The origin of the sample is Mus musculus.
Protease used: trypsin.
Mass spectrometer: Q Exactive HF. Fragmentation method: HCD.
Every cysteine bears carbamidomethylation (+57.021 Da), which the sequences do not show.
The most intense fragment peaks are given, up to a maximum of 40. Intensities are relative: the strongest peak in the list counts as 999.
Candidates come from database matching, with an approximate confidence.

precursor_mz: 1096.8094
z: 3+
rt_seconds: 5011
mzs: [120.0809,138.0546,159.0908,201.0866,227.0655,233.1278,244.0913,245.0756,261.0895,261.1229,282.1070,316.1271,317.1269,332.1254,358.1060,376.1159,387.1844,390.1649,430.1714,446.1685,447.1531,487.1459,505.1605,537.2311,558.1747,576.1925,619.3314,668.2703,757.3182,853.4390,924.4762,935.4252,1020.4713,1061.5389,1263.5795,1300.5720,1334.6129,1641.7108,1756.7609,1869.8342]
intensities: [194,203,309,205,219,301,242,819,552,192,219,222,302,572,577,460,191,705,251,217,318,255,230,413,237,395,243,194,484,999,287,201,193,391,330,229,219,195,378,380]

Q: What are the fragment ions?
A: 619.3314 (y5); 853.4390 (y7); 924.4762 (y8); 1061.5389 (y9); 1263.5795 (y11); 1334.6129 (y12); 1641.7108 (y14); 1756.7609 (y15); 1869.8342 (y16); 935.4252 (y16(2+)); 1020.4713 (y18(2+)); 1300.5720 (y22(2+)); 245.0756 (b2); 376.1159 (b3); 505.1605 (b4); 576.1925 (b5); 387.1844 (y3-18); 227.0655 (b2-18); 358.1060 (b3-18); 487.1459 (b4-18); 201.0866 (int. EA); 244.0913 (int. EN); 261.0895 (int. ME); 316.1271 (int. WE); 317.1269 (int. NMA); 332.1254 (int. MEA); 430.1714 (int. WEN); 446.1685 (int. ENMA); 447.1531 (int. DMEA); 120.0809 (immonium F); 159.0908 (immonium W)

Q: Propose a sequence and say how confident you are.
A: EDMEALWENMAVIDCFASDHAPHTLEEK
Estimated confidence: 99%
Also possible: nothing close

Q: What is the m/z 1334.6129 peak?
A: The peak at m/z 1334.6129 belongs to y12, i.e. the last 12 residues (ASDHAPHTLEEK), charge 1+.